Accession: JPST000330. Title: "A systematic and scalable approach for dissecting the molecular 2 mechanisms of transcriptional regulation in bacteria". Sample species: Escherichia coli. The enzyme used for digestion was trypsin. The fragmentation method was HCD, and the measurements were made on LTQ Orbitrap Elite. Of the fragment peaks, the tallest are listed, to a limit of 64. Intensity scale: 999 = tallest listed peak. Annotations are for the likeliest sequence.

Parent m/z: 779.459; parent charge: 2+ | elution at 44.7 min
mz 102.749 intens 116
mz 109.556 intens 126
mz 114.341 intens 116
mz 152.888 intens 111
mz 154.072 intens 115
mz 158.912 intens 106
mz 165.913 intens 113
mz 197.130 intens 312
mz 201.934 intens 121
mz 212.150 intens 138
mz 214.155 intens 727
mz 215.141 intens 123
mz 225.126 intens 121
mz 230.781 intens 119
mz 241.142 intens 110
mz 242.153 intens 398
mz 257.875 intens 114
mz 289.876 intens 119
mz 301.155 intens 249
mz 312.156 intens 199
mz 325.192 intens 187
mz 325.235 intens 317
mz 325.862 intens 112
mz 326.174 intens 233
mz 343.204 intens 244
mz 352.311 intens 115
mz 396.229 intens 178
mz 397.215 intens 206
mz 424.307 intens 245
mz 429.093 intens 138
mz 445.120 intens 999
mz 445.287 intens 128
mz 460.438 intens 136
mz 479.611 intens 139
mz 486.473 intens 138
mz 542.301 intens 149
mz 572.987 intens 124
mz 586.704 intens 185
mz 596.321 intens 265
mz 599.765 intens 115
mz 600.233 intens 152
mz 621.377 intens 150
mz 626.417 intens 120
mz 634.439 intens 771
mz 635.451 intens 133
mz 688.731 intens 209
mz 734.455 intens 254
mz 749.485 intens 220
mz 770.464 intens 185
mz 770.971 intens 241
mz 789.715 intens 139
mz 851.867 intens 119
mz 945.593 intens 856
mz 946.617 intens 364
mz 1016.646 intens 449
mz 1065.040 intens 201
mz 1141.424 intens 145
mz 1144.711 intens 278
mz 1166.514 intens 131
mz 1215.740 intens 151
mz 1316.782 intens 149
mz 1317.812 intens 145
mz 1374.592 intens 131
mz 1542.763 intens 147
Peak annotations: y9 945.593, y6 634.439, a2 214.155, y10 1016.646, b2 242.153, y3 325.235, int PV 197.130, y11 1144.711, b6-17 596.321, int TAQ 301.155, y4 424.307, b3 343.204, precursor-17^2 770.971, b3-17 326.174, y7 749.485, b4-17 397.215, int PVD 312.156, b3-18 325.192, precursor-18^2 770.464, b4-18 396.229, y12 1215.740, int PVDPIV 621.377, y13 1316.782, b5 542.301, y2 212.150, y6 iso1 635.451, int LT 215.141, b2-17 225.126
Proposed sequence: QLTAQAPVDPIVLGK[Label:13C(6)15N(2)]
Conf.: very strong
Modifications: a heavy SILAC label on K15; Molecular formula: C64[13C]6H120N16[15N]2O21; Monoisotopic mass: 1556.9017 Da; Bonds covered: 10 of 14; Protein: Ribosome maturation factor RimM (rimM, P0A7X8); Measured neutral mass: 1556.903 Da; Order not shown by the fragments: Q1-L2, P7-V8, P10-I11, G14-K15